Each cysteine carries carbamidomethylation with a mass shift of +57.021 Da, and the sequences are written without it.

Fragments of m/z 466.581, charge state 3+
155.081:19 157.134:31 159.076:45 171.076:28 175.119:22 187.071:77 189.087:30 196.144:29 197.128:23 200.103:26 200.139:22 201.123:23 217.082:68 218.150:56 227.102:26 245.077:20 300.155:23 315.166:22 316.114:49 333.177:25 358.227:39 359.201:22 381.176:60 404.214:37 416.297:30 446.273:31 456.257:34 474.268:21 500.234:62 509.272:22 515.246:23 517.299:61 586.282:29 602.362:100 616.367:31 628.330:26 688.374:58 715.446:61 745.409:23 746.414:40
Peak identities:
ion	m/z
y_5	500.234
y_6 +K	628.330
b_2 +AK	200.139
b_3 +D	315.166
b_5 +AE	515.246
b_6 +A	586.282
Putative IDs:
1. AKDAEAALKPGPET - 0.90
Formula: C60H100N16O22; Monoisotopic mass: 1396.7198 Da; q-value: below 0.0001; Protein match: Sec-independent protein translocase protein TatB (tatB, Q5LQ14); Position in protein: 139-152; Taxon: Ruegeria pomeroyi; Measured neutral mass: 1396.721 Da

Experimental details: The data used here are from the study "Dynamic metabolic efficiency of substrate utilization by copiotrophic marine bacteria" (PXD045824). Species in the dataset: Alteromonas macleodii and Ruegeria pomeroyi DSS-3. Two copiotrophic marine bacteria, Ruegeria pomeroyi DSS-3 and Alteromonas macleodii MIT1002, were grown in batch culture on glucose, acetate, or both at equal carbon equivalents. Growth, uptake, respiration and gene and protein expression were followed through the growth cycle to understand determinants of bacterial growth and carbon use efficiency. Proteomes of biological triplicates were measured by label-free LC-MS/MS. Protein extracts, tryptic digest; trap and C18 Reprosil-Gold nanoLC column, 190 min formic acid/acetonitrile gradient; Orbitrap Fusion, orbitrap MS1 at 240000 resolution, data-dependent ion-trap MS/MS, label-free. Sample details: strain: DSS-3; material: cells; medium: glucose + acetate. Digested with trypsin. Analysis was carried out on Orbitrap Fusion.